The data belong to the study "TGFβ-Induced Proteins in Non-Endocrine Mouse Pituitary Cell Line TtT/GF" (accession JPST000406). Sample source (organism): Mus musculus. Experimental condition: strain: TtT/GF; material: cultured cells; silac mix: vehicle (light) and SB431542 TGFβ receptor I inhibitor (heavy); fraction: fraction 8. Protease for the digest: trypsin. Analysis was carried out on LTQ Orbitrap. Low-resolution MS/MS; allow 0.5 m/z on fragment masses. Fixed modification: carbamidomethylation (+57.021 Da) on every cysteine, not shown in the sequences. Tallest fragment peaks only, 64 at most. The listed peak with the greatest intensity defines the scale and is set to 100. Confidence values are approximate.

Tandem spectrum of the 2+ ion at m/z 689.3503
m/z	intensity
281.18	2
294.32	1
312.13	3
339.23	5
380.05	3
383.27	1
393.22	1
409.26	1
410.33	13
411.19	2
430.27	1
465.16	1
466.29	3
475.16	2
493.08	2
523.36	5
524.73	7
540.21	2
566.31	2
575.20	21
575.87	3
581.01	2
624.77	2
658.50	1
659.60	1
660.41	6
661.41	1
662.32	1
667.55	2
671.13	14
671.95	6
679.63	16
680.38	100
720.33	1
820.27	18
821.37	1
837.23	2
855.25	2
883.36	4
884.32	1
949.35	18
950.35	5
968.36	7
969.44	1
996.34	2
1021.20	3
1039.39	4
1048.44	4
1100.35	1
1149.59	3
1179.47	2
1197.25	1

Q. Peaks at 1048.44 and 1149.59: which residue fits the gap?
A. Observed 101.15, residue mass 101.05, matched to threonine (T).

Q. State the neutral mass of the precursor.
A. 1376.686 Da = 2 × (m/z − 1.00728).

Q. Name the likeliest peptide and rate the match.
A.
1. EVTVECHIAGTR[Label:13C(6)], 99%

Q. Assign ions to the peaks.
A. b3-H2O+ 312.13, y3+ 339.23, y4+ 410.33, y8-H2O++ 466.29, y8++ 475.16, y5+ 523.36, y9++ 524.73, y10++ 575.20, y11++ 624.77, y6+ 660.41, y6+ 13C 661.41, precursor-H2O++ 680.38, y7+ 820.27, y7+ 13C 821.37, b7+ 855.25, y8+ 949.35, b8+ 968.36, b8+ 13C 969.44, b9-H2O+ 1021.20, b9+ 1039.39, y9+ 1048.44, y10+ 1149.59